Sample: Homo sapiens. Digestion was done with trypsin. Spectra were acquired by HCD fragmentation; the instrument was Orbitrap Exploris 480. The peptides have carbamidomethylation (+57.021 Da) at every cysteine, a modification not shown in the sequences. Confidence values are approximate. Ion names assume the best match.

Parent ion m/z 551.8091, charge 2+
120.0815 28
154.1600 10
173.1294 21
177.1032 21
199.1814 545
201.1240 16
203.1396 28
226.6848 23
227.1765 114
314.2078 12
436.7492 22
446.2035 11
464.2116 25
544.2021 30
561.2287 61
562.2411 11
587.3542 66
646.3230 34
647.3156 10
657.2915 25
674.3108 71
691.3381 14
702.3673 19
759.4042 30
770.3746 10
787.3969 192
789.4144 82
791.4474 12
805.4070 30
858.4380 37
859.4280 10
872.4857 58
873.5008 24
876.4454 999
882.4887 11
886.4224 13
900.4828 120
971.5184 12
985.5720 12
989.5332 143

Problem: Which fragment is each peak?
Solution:
m/z 203.1396: y2
m/z 587.3542: y5
m/z 789.4144: y7
m/z 876.4454: y8
m/z 989.5332: y9
m/z 227.1765: b2
m/z 314.2078: b3
m/z 787.3969: b7
m/z 900.4828: b8
m/z 858.4380: y8-H2O
m/z 971.5184: y9-H2O
m/z 770.3746: b7-NH3
m/z 199.1814: a2
m/z 759.4042: a7
m/z 872.4857: a8
m/z 173.1294: internal IS-CO
m/z 201.1240: internal IS
m/z 446.2035: internal SSDR

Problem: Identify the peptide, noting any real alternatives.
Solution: IISSDRDLLA
Confidence: secure, 99%

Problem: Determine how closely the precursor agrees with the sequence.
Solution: That is an error of +0.6 ppm, since the calculated m/z is 551.8088.

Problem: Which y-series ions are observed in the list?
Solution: y2, y5, y7, y8 and y9.

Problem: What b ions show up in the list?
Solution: b2, b3, b7 and b8.